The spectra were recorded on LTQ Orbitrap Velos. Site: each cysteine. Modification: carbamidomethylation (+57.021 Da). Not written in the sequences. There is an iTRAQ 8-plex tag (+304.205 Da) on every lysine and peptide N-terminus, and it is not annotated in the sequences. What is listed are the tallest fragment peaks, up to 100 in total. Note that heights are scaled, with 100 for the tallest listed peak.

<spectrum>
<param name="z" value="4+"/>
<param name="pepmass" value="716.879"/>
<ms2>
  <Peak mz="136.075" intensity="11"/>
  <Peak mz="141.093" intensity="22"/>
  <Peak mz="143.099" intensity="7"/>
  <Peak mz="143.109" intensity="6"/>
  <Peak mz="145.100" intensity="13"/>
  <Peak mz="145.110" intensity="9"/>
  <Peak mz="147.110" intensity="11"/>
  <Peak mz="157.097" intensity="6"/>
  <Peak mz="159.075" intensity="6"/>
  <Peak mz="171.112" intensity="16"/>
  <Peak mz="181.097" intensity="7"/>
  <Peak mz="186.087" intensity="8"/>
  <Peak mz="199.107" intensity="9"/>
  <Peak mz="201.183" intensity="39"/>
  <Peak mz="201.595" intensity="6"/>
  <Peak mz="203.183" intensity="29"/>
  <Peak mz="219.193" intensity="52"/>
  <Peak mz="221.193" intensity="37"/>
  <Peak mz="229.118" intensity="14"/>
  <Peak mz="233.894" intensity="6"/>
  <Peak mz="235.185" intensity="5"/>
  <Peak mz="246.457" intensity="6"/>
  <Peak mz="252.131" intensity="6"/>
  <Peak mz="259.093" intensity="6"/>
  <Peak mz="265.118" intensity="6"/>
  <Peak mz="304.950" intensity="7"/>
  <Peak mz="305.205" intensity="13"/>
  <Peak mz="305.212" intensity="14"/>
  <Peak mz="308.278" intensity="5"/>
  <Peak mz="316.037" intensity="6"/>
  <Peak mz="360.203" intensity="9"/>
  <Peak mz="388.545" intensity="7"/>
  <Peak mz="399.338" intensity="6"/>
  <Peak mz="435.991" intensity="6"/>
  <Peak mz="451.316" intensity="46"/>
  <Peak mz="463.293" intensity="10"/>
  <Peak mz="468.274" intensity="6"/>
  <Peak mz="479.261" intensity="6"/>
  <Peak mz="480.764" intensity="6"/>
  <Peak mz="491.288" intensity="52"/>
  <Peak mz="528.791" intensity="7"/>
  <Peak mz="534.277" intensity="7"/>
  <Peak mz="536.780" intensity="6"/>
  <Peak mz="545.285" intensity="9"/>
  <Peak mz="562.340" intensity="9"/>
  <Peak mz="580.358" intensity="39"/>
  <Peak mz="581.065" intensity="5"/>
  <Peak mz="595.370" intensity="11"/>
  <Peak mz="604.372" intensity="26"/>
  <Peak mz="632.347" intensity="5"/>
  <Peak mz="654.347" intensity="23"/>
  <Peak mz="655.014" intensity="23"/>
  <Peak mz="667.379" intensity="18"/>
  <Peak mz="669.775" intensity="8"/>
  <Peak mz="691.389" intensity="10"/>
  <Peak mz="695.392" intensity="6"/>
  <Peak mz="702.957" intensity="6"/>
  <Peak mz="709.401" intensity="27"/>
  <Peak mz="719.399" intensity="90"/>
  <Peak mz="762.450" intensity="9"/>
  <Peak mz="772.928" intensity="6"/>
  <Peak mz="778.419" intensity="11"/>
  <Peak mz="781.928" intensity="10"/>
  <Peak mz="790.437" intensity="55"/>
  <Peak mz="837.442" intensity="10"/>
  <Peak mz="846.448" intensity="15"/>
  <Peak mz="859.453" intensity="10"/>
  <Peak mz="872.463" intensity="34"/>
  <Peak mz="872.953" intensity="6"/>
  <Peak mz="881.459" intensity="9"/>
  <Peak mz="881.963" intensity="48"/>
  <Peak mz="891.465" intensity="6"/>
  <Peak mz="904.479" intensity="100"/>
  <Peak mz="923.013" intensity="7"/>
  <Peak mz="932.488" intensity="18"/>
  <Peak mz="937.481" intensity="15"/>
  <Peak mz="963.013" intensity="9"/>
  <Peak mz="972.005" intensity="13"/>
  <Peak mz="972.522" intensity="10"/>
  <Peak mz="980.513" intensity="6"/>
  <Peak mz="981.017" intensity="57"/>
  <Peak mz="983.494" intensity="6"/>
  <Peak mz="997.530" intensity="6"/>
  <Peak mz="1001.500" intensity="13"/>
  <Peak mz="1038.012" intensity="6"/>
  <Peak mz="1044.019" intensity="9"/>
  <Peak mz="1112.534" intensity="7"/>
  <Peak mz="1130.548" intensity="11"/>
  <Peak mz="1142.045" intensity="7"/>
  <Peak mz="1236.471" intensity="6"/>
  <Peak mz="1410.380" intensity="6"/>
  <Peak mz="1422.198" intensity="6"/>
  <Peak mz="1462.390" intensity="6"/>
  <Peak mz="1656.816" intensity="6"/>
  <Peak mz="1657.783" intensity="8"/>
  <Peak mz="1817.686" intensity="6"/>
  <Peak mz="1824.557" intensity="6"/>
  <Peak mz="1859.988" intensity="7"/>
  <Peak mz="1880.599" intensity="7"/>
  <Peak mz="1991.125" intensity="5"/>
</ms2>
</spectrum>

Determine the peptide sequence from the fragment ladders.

The precursor, m/z 716.879 with charge state 4+, has neutral mass 2863.487 Da.

y ions in order from the C-terminus, measured from water plus a proton (19.018):
y1 451.316: +432.298 = K(+304.21)
y2 580.358: +129.042 = E
y3 709.401: +129.043 = E
y4 872.463: +163.062 = Y
y6 1130.548: +258.085 = a gap consistent with E + E
Delta mass, final y ion to intact peptide (MH+): 1733.95 = residues left unassigned

With a proton (1.007) as the starting point, the b ladder from the N-terminus reads:
b1 491.288: +490.281 = W with the terminal +304.21
b2 604.372: +113.084 = L/I
b3 719.399: +115.027 = D
b4 790.437: +71.038 = A
b5 904.479: +114.042 = N

The complement of y 1130.548 lies 830.47 from b 904.479: residues left unassigned

That gives WLDAN<gap 830.47><gap 258.085>YEEK; these steps do not settle the rest. Read L as L or I.

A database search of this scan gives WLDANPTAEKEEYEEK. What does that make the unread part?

830.47 = PTAEK(itraq8) (calculated 830.480)
258.085 = EE (calculated 258.085)
The peptide's calculated mass is 2863.501 Da.

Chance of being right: 0.99
Identified fragments: 136.075 = immonium Y | 171.112 = internal PT-CO | 181.097 = internal PT-H2O | 186.087 = internal AN | 199.107 = internal PT | 229.118 = internal LD | 259.093 = internal EE | 305.212 = cleaved tag | 451.316 = y1 | 463.293 = a1 | 491.288 = b1 | 562.340 = y2-H2O | 580.358 = y2 | 604.372 = b2 | 654.347 = y11+++ | 691.389 = y3-H2O | 709.401 = y3 | 719.399 = b3 | 762.450 = a4 | 772.928 = y7-H2O++ | 781.928 = y7++ | 790.437 = b4 | 837.442 = y8-H2O++ | 846.448 = y8++ | 872.463 = y4 | 872.953 = y9-H2O++ | 881.963 = y9++ | 904.479 = b5 | 972.005 = y11-H2O++ | 972.522 = y11-H2O++ 13C | 981.017 = y11++ | 1112.534 = y6-H2O | 1130.548 = y6